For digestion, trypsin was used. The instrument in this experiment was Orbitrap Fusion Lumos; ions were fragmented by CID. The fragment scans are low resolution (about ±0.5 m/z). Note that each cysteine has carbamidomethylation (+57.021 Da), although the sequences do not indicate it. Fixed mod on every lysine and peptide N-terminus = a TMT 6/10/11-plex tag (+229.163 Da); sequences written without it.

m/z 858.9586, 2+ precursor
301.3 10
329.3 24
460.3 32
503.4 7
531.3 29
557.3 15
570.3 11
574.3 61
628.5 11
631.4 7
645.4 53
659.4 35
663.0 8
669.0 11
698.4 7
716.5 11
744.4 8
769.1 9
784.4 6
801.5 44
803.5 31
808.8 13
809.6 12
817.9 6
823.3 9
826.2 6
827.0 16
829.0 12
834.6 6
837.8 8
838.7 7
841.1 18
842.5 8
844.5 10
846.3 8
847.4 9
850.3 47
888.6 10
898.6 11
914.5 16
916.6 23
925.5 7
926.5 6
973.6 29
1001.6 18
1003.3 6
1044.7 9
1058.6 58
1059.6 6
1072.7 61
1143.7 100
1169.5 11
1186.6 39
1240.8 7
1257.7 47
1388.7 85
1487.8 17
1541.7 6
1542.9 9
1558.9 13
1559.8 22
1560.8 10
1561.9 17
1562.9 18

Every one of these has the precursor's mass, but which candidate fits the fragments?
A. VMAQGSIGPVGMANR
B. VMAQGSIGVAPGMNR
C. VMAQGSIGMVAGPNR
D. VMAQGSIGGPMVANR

B - VMAQGSIGVAPGMNR. A count of matched b and y ions gives 18 for A, 22 for B, 17 for C and 17 for D.

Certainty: 0.99
Fragment ions: 301.3 [a1], 329.3 [b1], 460.3 [b2], 503.4 [a3], 531.3 [b3], 557.3 [y5-NH3], 574.3 [y5], 631.4 [a4], 645.4 [y6], 659.4 [b4], 698.4 [b5-H2O], 716.5 [b5], 744.4 [y7], 784.4 [y8-NH3], 801.5 [y8], 803.5 [b6], 850.3 [precursor-H2O++], 888.6 [a7], 898.6 [b7-H2O], 914.5 [y9], 916.6 [b7], 973.6 [b8], 1001.6 [y10], 1044.7 [a9], 1058.6 [y11], 1059.6 [y11 13C], 1072.7 [b9], 1143.7 [b10], 1169.5 [y12-NH3], 1186.6 [y12], 1240.8 [b11], 1257.7 [y13], 1388.7 [y14], 1542.9 [b14]